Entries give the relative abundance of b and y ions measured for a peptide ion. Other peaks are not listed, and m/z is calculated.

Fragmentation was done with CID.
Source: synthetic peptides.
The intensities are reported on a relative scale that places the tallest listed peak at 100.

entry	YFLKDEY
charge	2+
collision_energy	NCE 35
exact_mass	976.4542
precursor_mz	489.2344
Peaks
182.0812 , 10 (y1)
311.1237 , 35 (y2)
398.6974 , 2 (b6^2)
407.7027 , 1 (y6^2)
424.2231 , 5 (b3)
554.2457 , 13 (y4)
667.3297 , 100 (y5)
796.3876 , 17 (b6)
814.3981 , 8 (y6)

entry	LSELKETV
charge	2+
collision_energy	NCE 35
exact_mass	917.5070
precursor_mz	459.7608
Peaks
201.1234 , 37 (b2)
219.1339 , 6 (y2)
330.1660 , 13 (b3)
348.1765 , 3 (y3)
350.6974 , 6 (b6^2)
359.7027 , 6 (y6^2)
401.2213 , 16 (b7^2)
403.2187 , 5 (y7^2)
443.2500 , 16 (b4)
476.2715 , 26 (y4)
571.3450 , 4 (b5)
589.3555 , 41 (y5)
700.3876 , 18 (b6)
718.3981 , 100 (y6)
801.4352 , 34 (b7)
805.4302 , 32 (y7)

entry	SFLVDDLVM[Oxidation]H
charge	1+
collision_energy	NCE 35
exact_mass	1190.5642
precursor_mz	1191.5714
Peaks
348.1918 , 4 (b3)
402.1806 , 28 (y3)
447.2602 , 14 (b4)
515.2646 , 38 (y4)
562.2871 , 14 (b5)
630.2916 , 82 (y5)
677.3141 , 12 (b6)
745.3185 , 74 (y6)
790.3981 , 96 (b7)
844.3869 , 44 (y7)
889.4666 , 100 (b8)
957.4710 , 46 (y8)
1036.5020 , 62 (b9)
1104.5394 , 4 (y9)

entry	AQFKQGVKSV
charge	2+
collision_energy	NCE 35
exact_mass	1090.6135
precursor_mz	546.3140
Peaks
200.1030 , 38 (b2)
205.1183 , 17 (y2)
302.1661 , 3 (b5^2)
333.2133 , 35 (y3)
347.1714 , 19 (b3)
432.2816 , 4 (y4)
444.2585 , 24 (b8^2)
446.7662 , 37 (y8^2)
475.2664 , 5 (b4)
487.7745 , 100 (b9^2)
489.3031 , 19 (y5)
510.7955 , 9 (y9^2)
603.3250 , 14 (b5)
617.3617 , 9 (y6)
660.3464 , 4 (b6)
745.4567 , 29 (y7)
759.4148 , 84 (b7)
887.5098 , 38 (b8)
892.5251 , 75 (y8)

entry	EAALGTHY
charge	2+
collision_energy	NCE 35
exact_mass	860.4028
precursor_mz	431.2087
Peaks
182.0812 , 3 (y1)
201.0870 , 2 (b2)
272.1241 , 3 (b3)
295.6503 , 3 (y5^2)
319.1401 , 3 (y2)
331.1689 , 5 (y6^2)
340.6718 , 5 (b7^2)
385.2082 , 4 (b4)
420.1878 , 7 (y3)
477.2092 , 100 (y4)
590.2933 , 10 (y5)
661.3304 , 7 (y6)
680.3362 , 2 (b7)

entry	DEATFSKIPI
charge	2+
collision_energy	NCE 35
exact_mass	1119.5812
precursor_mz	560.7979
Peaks
229.1547 , 64 (y2)
245.0768 , 4 (b2)
316.1139 , 3 (b3)
342.2387 , 4 (y3)
417.1616 , 5 (b4)
438.7631 , 2 (y8^2)
470.3337 , 3 (y4)
495.2505 , 17 (b9^2)
651.2620 , 2 (b6)
704.4341 , 9 (y6)
779.3570 , 5 (b7)
805.4818 , 4 (y7)
876.5189 , 4 (y8)
892.4411 , 100 (b8)
989.4938 , 1 (b9)

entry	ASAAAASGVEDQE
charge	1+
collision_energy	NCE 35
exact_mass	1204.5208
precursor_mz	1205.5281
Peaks
587.2784 , 3 (b8)
676.2784 , 23 (y6)
686.3468 , 39 (b9)
763.3104 , 71 (y7)
815.3893 , 34 (b10)
834.3476 , 46 (y8)
905.3847 , 35 (y9)
930.4163 , 55 (b11)
976.4218 , 15 (y10)
1047.4589 , 16 (y11)
1058.4749 , 100 (b12)
1134.4910 , 2 (y12)

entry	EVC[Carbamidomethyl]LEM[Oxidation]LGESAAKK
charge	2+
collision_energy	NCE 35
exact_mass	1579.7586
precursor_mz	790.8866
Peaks
275.2078 , 10 (y2)
346.2449 , 10 (y3)
389.1489 , 10 (b3)
502.2330 , 10 (b4)
504.3140 , 35 (y5)
596.8157 , 10 (y11^2)
631.2756 , 10 (b5)
633.3566 , 10 (y6)
676.8311 , 100 (y12^2)
690.3781 , 65 (y7)
726.3653 , 20 (y13^2)
778.3110 , 10 (b6)
803.4622 , 20 (y8)
891.3951 , 10 (b7)
948.4165 , 5 (b8)
950.4976 , 35 (y9)
1077.4591 , 10 (b9)
1079.5402 , 40 (y10)
1192.6241 , 20 (y11)
1306.5653 , 10 (b12)
1352.6549 , 5 (y12)
1434.6603 , 5 (b13)

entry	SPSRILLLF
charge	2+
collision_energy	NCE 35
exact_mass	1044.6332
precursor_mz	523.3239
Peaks
166.0863 , 11 (y1)
279.1703 , 26 (y2)
384.2423 , 15 (b7^2)
392.2544 , 10 (y3)
428.2252 , 3 (b4)
440.7844 , 100 (b8^2)
479.8078 , 2 (y8^2)
505.3384 , 6 (y4)
541.3093 , 5 (b5)
654.3933 , 32 (b6)
767.4774 , 54 (b7)
861.5557 , 2 (y7)
880.5615 , 39 (b8)

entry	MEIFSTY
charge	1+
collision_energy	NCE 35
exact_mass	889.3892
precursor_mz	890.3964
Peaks
261.0904 , 14 (b2)
283.1288 , 7 (y2)
370.1609 , 6 (y3)
374.1744 , 53 (b3)
517.2293 , 36 (y4)
521.2429 , 89 (b4)
608.2748 , 47 (b5)
630.3134 , 34 (y5)
709.3225 , 100 (b6)
759.3560 , 2 (y6)